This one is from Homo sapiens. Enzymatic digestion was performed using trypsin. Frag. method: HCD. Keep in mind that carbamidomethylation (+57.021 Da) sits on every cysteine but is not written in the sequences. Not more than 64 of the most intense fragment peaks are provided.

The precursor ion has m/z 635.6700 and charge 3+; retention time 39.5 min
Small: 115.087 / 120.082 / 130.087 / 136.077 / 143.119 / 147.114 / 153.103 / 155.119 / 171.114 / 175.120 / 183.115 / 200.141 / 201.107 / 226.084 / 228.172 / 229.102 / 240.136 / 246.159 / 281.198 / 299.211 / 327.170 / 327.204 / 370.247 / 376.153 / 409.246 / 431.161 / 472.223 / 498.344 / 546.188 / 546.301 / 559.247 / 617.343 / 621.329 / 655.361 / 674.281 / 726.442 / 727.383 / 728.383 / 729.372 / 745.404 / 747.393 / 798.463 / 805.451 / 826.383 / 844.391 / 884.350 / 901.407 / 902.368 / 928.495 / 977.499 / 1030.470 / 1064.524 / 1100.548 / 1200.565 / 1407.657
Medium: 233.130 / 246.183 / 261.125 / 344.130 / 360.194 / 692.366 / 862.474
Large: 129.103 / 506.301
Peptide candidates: {"AKGLKPMDSN[Deamidated]GLADPYVK": "high, 99%"}
Error: +8.8 ppm; Share of listed intensity explained: 81%; Source protein: Rabphilin-3A (RPH3A, Q9Y2J0); Protein's organism: Homo sapiens; Precursor neutral mass: 1903.988 Da; Order taken from the database: A1-K2, G3-L4, P6-M7
Ions assigned:
- y1+, 147.114
- y2+, 246.183
- y3+, 409.246
- y4+, 506.301
- y5+, 621.329
- y6+, 692.366
- y7+, 805.451
- y8+, 862.474
- y9+, 977.499
- y10+, 1064.524
- y13+, 1407.657
- b2+, 200.141
- b4+, 370.247
- b5+, 498.344
- b7+, 726.442
- b9+, 928.495
- b11+, 1100.548
- y1-H2O+, 129.103
- y1-NH3+, 130.087
- y2-H2O+, 228.172
- b2-NH3+, 183.115
- b3-NH3+, 240.136
- b3-H2O++, 120.082
- int(GL-CO), 143.119
- int(GL), 171.114
- int(PM-CO), 201.107
- int(PM), 229.102
- int(PY-CO), 233.130
- int(PY), 261.125
- int(KGL), 299.211
- int(PMD), 344.130
- int(PYV), 360.194
- int(DPY), 376.153
- int(PMDS), 431.161
- int(KPMD), 472.223
- int(PMDSN[Deamidated]), 546.188
- imm Y, 136.077